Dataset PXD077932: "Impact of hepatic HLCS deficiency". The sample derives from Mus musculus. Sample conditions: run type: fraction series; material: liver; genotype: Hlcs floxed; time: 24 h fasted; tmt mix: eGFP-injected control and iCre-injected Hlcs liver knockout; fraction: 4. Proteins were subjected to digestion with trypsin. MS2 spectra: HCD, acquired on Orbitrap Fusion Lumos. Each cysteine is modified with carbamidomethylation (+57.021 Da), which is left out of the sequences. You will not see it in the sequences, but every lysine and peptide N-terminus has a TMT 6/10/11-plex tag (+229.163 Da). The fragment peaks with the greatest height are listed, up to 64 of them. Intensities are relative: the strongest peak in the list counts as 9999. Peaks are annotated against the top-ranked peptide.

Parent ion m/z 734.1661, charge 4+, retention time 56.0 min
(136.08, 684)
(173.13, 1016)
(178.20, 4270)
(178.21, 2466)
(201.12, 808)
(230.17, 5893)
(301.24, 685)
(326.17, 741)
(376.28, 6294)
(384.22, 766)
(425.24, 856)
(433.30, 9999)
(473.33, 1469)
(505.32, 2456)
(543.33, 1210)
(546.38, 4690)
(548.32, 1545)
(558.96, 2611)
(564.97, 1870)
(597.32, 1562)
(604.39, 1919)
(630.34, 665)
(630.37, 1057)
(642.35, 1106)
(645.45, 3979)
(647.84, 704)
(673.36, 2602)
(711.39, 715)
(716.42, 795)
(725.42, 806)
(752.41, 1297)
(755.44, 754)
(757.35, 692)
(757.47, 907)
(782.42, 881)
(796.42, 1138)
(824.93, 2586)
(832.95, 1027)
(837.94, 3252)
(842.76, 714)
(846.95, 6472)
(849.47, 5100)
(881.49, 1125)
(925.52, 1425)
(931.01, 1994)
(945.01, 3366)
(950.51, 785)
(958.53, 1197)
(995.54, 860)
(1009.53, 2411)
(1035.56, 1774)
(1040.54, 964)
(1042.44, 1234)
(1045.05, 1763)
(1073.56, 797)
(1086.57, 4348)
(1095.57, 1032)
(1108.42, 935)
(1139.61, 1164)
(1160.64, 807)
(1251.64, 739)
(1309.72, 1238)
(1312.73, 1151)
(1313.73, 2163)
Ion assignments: y2 at 433.30 | b13++ at 846.95 | y1 at 376.28 | cleaved tag at 230.17 | y3 at 546.38 | b18-H2O++ at 1086.57 | y4 at 645.45 | b15++ at 945.01 | b13-H2O++ at 837.94 | b16+++ at 673.36 | b16++ at 1009.53 | b13+++ at 564.97 | b17++ at 1045.05 | b14+++ at 597.32 | a3 at 473.33 | b12++ at 796.42 | b4 at 630.37 | b18++ at 1095.57 | int TV-CO at 173.13 | int TV at 201.12 | b5++ at 384.22 | int PVE at 326.17 | b9++ at 647.84 | b15+++ at 630.34
Ranked matches:
- ATVEHQENRPSLTPVEATVVLGK	99%
Chemical formula: C123[13C]8H219N33[15N]2O40
Precursor error: -1.2 ppm
Explained intensity: 55%
Backbone bonds with an ion: 14 of 22
Species: Mus musculus
Residues the ladder does not order: A1-E4, Q6-R9, P10-L12